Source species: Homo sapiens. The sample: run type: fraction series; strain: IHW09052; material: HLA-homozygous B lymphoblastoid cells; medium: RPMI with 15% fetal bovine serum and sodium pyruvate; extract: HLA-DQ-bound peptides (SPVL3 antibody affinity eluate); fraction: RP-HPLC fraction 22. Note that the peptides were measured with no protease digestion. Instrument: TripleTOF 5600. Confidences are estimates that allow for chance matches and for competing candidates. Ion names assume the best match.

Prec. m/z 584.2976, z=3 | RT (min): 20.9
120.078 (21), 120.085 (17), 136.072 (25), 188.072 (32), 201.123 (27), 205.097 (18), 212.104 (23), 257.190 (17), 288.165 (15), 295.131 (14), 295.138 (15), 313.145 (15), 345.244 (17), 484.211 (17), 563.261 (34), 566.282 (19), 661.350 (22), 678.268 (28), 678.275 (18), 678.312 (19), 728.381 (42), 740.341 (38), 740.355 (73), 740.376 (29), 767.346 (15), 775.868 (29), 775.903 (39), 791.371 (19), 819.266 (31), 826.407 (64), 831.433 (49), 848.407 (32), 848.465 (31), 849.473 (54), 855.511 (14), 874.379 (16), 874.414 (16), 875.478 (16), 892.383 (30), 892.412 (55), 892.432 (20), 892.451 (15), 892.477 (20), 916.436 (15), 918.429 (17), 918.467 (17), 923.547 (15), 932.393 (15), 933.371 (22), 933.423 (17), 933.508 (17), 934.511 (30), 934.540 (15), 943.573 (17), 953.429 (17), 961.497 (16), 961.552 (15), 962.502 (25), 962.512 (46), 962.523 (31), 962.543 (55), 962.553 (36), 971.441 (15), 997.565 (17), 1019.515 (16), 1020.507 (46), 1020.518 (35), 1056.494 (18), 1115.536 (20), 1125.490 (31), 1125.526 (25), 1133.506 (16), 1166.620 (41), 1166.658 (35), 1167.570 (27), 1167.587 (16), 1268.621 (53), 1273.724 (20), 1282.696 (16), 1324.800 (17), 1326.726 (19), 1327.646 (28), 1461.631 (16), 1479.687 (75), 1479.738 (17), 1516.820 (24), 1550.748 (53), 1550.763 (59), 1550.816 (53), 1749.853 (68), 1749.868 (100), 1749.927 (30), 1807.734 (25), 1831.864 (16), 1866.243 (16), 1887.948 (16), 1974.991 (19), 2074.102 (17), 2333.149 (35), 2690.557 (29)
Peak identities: y12++ at 740.355 | y14++ at 826.407 | y13 at 1550.763 | y7 at 892.412 | y10 at 1268.621 | y8 at 1020.507 | y4 at 563.261 | b2 at 201.123 | imm F at 120.078 | b6-H2O at 566.282 | y6 at 791.371 | y5 at 678.275 | y12 at 1479.738 | y7-H2O at 874.414 | y9 at 1167.587
Likeliest peptide: VTAPNTFKTLDSWRD
Chance of being right: 99%
Mods: none
Intensity explained: 19%
Bonds covered: 10 of 14
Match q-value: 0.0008
Protein: Ras-related protein Rab-7a (RAB7A, P51149)
Location: 90-104
Taxon: Homo sapiens